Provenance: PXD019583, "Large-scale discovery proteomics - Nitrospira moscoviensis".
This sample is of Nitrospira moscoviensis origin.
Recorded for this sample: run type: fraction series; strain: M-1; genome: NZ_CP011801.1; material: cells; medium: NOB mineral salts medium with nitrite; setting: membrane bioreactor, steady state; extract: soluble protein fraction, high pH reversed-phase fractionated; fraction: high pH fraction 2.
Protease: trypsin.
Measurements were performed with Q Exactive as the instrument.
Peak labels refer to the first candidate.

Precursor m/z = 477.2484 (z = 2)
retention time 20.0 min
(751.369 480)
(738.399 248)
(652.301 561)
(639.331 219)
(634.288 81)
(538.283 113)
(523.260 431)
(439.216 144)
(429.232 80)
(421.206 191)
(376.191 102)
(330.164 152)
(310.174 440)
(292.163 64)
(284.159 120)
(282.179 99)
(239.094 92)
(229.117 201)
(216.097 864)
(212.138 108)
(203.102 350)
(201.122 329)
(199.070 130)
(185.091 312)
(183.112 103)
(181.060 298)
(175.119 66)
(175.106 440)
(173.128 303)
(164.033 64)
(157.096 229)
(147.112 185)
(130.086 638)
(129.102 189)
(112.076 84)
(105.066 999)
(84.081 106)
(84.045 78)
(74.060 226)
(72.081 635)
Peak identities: 147.112 [y1], 310.174 [y2], 439.216 [y3], 538.283 [y4], 639.331 [y5], 738.399 [y6], 216.097 [b2], 129.102 [y1-H2O], 130.086 [y1-NH3], 292.163 [y2-H2O], 421.206 [y3-H2O], 199.070 [b2-NH3], 330.164 [int(TVE)], 429.232 [int(VTVE)], 72.081 [immonium V], 74.060 [immonium T], 84.045 [immonium E-H2O], 84.081 [immonium K-NH3]
Top candidate: SQVTVEYK [99%]
Modified residues: none; Elemental formula: C42H68N10O15; Error: -4.5 ppm; Bond coverage: 6 of 7; Source protein: S-adenosylmethionine synthase (metK, A0A0K2G880); Location: 163-170; Observed mass: 952.482 Da; Order taken from the database: S1-Q2
Probably co-isolated: TTVEFNSR/2 at m/z 477.24, with 175.119 [y1], 203.102 [b2], 376.191 [y3], 523.260 [y4], 652.301 [y5], 751.369 [y6]